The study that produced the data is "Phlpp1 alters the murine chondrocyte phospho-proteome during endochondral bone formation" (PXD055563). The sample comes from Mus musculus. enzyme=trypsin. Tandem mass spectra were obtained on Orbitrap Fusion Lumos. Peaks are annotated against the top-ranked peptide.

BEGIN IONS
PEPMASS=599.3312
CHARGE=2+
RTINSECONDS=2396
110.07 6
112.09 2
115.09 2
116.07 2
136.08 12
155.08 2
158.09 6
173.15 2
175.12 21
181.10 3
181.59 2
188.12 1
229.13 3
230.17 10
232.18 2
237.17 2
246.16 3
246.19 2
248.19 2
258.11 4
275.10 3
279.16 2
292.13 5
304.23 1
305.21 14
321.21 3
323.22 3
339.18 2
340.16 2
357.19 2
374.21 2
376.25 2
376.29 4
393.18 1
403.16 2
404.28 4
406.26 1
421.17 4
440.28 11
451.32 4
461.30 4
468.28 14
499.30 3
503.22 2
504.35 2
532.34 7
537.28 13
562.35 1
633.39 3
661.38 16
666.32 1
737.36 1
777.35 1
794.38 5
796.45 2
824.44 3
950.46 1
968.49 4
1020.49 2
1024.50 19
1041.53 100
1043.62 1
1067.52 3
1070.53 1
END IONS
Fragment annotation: 175.12: y1, 246.16: y2, 374.21: y3, 537.28: y4, 666.32: y5, 737.36: y6, 794.38: y7, 404.28: b1, 461.30: b2, 532.34: b3, 661.38: b4, 824.44: b5, 158.09: y1-NH3, 229.13: y2-NH3, 357.19: y3-NH3, 777.35: y7-NH3, 376.29: a1, 504.35: a3, 633.39: a4, 796.45: a5, 258.11: GAE internal, 403.16: EYQ-H2O internal, 421.17: EYQ internal, 112.09: imm R-NH3, 136.08: imm Y, 305.21: tag ion
Likeliest peptide: (tmtpro)-VGAEYQAR - firm
Monoisotopic mass: 1196.6474 Da; Measured neutral mass: 1196.648 Da; Residues whose order the peaks leave open: none